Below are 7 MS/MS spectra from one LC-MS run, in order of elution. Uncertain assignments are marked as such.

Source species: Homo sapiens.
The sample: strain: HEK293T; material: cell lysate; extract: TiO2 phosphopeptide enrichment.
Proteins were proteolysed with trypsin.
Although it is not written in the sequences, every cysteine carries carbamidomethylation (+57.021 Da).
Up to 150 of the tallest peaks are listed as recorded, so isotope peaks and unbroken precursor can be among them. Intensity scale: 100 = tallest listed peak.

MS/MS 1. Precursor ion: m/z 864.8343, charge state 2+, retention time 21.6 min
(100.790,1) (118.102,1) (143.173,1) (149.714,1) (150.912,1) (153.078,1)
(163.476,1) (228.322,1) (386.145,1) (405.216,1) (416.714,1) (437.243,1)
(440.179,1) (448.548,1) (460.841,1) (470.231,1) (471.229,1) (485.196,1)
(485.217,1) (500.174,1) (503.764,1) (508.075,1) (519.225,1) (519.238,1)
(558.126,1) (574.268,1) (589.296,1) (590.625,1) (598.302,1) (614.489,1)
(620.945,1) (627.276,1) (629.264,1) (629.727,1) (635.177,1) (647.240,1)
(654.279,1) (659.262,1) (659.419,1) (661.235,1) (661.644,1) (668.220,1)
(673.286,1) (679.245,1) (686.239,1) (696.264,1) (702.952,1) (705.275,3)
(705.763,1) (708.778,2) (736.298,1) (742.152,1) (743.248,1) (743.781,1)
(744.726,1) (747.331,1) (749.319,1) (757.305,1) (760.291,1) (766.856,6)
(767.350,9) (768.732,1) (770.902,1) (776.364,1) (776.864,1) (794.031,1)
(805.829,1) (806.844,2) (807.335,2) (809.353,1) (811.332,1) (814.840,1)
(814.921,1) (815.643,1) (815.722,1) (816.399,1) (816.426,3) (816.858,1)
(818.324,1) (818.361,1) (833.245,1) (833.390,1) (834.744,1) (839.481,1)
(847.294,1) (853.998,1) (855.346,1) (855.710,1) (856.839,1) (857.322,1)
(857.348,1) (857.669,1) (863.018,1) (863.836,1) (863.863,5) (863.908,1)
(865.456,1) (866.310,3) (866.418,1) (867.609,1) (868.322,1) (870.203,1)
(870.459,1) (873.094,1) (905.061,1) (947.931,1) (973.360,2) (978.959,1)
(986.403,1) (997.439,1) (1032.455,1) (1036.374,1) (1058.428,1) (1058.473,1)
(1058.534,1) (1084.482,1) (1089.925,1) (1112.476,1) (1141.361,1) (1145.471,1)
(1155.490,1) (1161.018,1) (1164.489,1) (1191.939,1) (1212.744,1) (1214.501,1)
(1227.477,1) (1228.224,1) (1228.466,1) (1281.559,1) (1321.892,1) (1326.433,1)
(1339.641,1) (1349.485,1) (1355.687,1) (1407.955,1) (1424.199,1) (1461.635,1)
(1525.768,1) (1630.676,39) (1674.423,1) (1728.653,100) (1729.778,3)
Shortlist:
* GFDRLS(+79.97)TEGS(+79.97)DQEK (likely)
* GFDRLST(+79.97)EGS(+79.97)DQEK (long shot)
Fragment annotation for the leading candidate: 485.20 (b8-NH3++), 519.24 (y4+), 668.22 (y5-H2O+), 686.24 (y5+), 696.26 (y11-H2O++), 705.28 (y11++), 743.25 (y6+), 973.36 (y8+), 986.40 (b8+), 1227.48 (b11-H3PO4+), 1728.65 (precursor+)

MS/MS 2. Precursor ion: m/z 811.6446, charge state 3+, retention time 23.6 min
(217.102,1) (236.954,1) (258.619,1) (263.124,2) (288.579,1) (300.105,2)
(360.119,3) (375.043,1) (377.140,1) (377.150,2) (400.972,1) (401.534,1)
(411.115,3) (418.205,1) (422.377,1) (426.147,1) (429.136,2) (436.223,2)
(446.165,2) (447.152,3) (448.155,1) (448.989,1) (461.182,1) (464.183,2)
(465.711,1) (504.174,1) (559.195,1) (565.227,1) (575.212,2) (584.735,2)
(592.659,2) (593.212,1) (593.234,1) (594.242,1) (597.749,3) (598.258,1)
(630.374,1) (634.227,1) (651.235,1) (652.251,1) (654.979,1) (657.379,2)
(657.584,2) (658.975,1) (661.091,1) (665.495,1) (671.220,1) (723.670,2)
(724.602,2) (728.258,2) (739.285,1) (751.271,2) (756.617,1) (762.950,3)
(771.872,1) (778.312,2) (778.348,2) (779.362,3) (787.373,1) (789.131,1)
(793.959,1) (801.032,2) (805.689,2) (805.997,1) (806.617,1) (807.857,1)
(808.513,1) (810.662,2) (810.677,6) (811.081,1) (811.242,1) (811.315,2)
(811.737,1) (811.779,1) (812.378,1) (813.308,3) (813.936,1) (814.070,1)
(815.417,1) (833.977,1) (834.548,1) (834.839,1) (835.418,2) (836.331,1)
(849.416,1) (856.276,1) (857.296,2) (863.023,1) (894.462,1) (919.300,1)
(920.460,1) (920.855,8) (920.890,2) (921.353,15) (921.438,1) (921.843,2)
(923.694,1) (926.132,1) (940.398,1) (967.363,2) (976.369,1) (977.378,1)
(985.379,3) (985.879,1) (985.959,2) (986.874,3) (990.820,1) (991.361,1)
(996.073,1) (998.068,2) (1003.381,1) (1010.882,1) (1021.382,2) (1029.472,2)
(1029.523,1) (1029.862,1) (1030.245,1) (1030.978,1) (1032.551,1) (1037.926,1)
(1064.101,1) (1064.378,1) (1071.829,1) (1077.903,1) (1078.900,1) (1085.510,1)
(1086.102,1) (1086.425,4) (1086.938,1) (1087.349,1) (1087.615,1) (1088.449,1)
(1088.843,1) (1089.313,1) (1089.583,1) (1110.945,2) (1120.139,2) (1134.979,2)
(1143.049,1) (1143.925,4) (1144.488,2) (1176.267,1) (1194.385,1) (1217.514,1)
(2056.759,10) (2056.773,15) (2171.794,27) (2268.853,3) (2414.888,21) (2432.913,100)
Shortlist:
* FNDSEGDDTEETEDY(+79.97)RQFR (very likely)
PTMs: phosphorylation on Y15
Mass error: +1.7 ppm
Residues whose order the peaks leave open: F1-N2, G6-D7, D8-E11, T12-R19
Fragment annotation: 360.12 (b3-NH3+), 377.15 (b3+), 446.17 (b4-H2O+), 447.15 (b4-NH3+), 448.16 (b4-NH3+ M+1), 464.18 (b4+), 565.23 (a5+), 575.21 (b5-H2O+), 593.21 (b5+), 597.75 (y8++), 724.60 (y17+++), 834.84 (y12++), 920.86 (y14++), 921.35 (y14++ M+1), 976.37 (y15-H2O++), 985.38 (y15++), 985.88 (y15++ M+1), 1077.90 (y17-NH3++), 1086.43 (y17++), 2056.77 (y16+), 2171.79 (y17+), 2268.85 (y18-NH3+), 2432.91 (precursor+)

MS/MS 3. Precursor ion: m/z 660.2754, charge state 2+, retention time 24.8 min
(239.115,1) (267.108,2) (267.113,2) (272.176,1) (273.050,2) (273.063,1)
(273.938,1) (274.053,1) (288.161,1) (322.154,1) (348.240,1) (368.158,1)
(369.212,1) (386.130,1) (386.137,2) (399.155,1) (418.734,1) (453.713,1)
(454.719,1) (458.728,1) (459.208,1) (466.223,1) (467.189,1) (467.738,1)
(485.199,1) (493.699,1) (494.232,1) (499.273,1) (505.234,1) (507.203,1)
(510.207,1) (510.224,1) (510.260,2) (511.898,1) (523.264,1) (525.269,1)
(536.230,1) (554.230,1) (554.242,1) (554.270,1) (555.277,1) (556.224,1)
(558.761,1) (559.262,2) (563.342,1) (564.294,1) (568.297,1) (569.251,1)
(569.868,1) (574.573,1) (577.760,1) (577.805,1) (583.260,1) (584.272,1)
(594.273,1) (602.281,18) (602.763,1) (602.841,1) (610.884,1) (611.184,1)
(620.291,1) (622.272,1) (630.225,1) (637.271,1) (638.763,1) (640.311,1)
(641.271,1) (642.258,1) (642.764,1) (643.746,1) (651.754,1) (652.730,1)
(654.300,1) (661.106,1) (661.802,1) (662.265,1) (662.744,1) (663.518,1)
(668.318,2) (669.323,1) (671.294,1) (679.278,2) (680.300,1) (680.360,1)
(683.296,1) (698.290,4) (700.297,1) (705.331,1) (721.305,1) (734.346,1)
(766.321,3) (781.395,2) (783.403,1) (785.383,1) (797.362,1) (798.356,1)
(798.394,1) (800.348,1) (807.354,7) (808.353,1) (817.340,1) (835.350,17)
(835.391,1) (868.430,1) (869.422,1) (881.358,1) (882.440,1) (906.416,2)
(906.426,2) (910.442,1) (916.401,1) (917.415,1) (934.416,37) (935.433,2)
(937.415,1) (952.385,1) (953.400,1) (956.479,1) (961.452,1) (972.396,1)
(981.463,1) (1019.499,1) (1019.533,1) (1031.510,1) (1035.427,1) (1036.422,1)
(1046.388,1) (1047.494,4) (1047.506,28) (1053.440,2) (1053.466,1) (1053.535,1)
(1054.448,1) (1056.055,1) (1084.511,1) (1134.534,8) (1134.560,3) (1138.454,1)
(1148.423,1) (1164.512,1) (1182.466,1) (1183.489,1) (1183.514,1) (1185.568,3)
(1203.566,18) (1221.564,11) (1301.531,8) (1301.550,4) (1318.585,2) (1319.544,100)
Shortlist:
* HETWSGHVISS(+79.97) (toss-up)
* HETWSGHVIS(+79.97)S (long shot)
Fragment annotation for the leading candidate: 239.12 (a2+), 267.11 (b2+), 273.05 (y2+), 288.16 (y3-H3PO4+), 368.16 (b3+), 386.14 (y3+), 467.19 (y4-H2O+), 485.20 (y4+), 536.23 (b4-H2O+), 554.24 (b4+), 558.76 (b10-H2O++), 622.27 (y5+), 641.27 (b5+), 651.75 (precursor-NH3++), 679.28 (y6+), 698.29 (b6+), 766.32 (y7+), 807.35 (a7+), 808.35 (a7+ M+1), 817.34 (b7-H2O+), 835.35 (b7+), 906.43 (a8+), 916.40 (b8-H2O+), 934.42 (b8+), 952.39 (y8+), 1035.43 (y9-H2O+), 1036.42 (y9-H2O+ M+1), 1047.51 (b9+), 1053.44 (y9+), 1054.45 (y9+ M+1), 1084.51 (y10-H3PO4+), 1134.53 (b10+), 1182.47 (y10+), 1319.54 (precursor+)

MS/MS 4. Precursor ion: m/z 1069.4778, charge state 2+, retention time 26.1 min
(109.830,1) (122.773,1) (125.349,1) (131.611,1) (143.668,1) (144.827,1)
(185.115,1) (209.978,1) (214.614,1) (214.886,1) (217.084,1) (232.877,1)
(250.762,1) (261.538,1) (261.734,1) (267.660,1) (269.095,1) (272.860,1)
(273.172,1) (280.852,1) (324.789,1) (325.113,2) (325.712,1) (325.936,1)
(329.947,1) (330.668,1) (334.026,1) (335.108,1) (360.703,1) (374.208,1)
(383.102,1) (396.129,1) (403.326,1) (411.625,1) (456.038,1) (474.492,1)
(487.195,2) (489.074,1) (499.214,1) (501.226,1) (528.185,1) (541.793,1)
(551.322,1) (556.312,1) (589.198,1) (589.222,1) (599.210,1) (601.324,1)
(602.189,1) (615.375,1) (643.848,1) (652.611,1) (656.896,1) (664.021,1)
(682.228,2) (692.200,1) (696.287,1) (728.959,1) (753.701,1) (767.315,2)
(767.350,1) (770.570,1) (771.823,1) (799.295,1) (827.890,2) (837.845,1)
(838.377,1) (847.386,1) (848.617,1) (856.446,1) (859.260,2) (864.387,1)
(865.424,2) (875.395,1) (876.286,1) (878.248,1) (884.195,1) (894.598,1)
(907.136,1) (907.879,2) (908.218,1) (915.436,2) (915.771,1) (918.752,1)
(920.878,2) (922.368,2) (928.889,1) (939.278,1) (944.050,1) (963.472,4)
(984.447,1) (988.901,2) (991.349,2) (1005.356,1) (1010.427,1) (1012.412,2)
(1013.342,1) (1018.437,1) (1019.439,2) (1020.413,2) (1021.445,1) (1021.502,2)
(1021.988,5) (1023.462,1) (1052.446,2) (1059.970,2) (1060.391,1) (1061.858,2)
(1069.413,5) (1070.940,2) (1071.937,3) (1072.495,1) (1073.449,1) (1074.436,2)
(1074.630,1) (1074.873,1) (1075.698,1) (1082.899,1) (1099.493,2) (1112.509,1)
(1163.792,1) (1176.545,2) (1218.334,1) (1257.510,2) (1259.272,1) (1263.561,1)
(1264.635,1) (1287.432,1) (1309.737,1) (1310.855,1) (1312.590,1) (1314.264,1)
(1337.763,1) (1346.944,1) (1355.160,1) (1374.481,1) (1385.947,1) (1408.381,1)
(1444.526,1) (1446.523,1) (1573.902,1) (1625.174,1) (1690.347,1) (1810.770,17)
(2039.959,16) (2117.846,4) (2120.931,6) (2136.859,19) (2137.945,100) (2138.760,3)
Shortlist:
* NPQM(+15.99)PQYSSPQPGSALS(+79.97)PR (toss-up)
* NPQM(+15.99)PQYSSPQPGS(+79.97)ALSPR (long shot)
Fragment annotation for the leading candidate: 487.20 (b4+), 767.35 (y7+), 847.39 (y8-NH3+), 864.39 (y8+), 963.47 (y18-H3PO4++), 1072.50 (y10-NH3+), 1176.55 (y11+), 1257.51 (b11-NH3+), 1263.56 (y12+), 2137.95 (precursor+)

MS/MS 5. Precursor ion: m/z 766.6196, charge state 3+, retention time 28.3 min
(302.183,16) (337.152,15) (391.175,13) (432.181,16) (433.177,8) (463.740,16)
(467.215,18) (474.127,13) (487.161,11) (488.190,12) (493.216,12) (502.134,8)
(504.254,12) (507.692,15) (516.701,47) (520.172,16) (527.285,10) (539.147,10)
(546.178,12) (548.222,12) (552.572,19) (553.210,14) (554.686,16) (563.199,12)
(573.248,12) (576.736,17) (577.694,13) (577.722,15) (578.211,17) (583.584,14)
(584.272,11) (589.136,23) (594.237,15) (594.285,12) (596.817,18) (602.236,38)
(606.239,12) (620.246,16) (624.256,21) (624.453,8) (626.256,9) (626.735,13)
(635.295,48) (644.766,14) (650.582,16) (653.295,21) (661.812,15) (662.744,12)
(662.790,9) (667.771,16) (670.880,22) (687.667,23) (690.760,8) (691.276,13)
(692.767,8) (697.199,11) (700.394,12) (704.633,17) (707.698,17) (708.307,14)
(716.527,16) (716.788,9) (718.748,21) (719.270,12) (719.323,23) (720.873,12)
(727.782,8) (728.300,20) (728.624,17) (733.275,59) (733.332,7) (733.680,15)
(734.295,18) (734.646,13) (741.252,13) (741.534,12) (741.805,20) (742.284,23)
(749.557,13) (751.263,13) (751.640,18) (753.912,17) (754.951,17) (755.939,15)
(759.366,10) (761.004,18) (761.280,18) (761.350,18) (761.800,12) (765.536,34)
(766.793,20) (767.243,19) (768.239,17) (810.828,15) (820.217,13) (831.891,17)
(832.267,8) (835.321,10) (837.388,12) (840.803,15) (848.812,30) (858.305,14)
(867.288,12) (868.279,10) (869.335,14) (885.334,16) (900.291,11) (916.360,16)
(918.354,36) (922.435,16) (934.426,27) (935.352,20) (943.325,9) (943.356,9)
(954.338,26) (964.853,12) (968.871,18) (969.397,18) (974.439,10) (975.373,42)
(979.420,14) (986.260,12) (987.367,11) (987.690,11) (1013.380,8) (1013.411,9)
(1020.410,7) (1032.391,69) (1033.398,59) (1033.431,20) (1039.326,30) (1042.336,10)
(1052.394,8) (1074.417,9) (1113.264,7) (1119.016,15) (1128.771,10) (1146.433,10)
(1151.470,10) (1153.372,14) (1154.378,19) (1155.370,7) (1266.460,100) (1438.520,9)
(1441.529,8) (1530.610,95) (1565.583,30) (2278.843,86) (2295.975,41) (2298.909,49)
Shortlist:
* HSMGPGGY(+79.97)GDNLGGGQMYS(+79.97)PR (very likely)
PTMs: phosphorylation on Y8 and phosphorylation on S19
Mass error: -2.7 ppm
Residues whose order the peaks leave open: H1-G4, P5-G7, G9-D10, Y18-R21
Fragment annotation: 488.19 (y8++), 504.25 (y4-H3PO4+), 507.69 (y9-H2O++), 516.70 (y9++), 520.17 (b10++), 573.25 (y10++), 602.24 (y4+), 606.24 (b7-H2O+), 624.26 (b7+), 635.30 (y5-H3PO4+), 690.76 (b14++), 719.27 (b15++), 733.28 (y5+), 848.81 (b17++), 867.29 (b8+), 918.35 (y7+), 934.43 (y9-H3PO4+), 943.36 (y17++), 964.85 (b19-H3PO4++), 975.37 (y8+), 1013.38 (b20-H3PO4++), 1032.39 (y9+), 1033.40 (y9+ M+1), 1039.33 (b10+), 1153.37 (b11+), 1154.38 (b11+ M+1), 1266.46 (b12+), 1565.58 (b16+)

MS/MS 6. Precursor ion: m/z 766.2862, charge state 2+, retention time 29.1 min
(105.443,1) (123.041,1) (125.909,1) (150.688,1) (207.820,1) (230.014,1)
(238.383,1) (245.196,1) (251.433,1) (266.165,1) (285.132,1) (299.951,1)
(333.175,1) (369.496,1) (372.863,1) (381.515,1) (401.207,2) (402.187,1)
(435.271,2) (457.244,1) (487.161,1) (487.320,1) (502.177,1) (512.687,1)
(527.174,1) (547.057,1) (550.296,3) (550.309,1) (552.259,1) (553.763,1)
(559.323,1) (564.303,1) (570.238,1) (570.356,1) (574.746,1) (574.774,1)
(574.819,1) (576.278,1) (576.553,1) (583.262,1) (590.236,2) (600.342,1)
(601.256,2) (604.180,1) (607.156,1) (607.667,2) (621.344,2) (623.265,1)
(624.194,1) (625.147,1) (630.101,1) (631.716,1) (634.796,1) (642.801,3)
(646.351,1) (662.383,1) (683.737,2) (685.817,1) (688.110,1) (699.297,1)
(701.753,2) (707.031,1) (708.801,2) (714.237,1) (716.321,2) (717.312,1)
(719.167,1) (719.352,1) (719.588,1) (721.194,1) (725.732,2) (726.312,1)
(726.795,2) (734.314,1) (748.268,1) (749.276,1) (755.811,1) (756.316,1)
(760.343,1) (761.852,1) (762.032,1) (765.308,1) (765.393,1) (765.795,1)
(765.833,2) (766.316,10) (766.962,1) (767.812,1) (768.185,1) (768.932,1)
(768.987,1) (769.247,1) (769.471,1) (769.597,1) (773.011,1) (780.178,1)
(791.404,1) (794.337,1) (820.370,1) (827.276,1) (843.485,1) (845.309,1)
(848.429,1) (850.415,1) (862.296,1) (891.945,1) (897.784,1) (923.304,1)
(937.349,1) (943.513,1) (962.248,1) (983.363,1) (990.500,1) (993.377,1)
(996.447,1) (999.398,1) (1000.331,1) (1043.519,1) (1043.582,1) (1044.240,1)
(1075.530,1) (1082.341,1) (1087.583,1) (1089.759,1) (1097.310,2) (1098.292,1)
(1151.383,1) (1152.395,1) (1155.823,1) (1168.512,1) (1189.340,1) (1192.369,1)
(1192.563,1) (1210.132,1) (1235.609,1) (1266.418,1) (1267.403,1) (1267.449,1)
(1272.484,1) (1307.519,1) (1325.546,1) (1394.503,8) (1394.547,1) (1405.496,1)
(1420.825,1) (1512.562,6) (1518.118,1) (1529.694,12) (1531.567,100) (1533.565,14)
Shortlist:
* HKDY(+79.97)Y(+79.97)DDLFR (very likely)
PTMs: phosphorylation on Y4 and phosphorylation on Y5
Mass error: -0.2 ppm
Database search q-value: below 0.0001
Residues whose order the peaks leave open: Y4-D6, L8-R10
Fragment annotation: 266.17 (b2+), 435.27 (y3+), 550.30 (y4+), 717.31 (precursor-H3PO4++), 1097.31 (b7+), 1151.38 (y7+), 1152.40 (y7+ M+1), 1192.37 (b8-H2O+), 1266.42 (y8+), 1394.50 (y9+), 1531.57 (precursor+)

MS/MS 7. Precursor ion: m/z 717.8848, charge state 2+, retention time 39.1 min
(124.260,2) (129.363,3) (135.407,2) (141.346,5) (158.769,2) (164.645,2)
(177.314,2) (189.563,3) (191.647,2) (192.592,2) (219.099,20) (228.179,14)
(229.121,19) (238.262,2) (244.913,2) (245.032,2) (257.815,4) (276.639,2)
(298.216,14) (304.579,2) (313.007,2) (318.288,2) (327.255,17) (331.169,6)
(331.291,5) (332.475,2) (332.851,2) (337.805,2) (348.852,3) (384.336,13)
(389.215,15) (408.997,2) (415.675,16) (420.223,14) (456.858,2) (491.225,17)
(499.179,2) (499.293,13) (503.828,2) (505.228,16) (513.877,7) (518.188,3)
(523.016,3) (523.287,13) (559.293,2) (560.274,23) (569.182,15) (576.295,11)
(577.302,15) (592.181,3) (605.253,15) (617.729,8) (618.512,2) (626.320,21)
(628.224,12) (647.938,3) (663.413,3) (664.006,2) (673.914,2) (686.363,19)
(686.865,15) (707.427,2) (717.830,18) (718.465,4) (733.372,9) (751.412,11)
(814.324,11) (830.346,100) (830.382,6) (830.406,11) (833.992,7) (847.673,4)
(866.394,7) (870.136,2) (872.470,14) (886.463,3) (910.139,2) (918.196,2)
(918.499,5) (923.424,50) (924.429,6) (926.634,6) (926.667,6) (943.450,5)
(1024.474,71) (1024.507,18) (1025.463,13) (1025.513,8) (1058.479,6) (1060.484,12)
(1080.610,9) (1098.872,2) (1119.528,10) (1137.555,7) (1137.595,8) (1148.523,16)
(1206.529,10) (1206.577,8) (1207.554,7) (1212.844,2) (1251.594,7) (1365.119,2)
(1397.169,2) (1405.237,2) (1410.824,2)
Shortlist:
* ALLLTGDFSQAGNK (very likely)
PTMs: none
Mass error: +2.5 ppm
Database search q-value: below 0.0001
Residues whose order the peaks leave open: A1-L3, D7-S9, A11-K14
Fragment annotation: 298.22 (b3+), 389.22 (y4+), 560.27 (y11-H2O++), 733.37 (y7-H2O+), 866.39 (y8+), 918.50 (b9+), 923.42 (y9+), 924.43 (y9+ M+1), 1024.47 (y10+), 1119.53 (y11-H2O+), 1137.56 (y11+)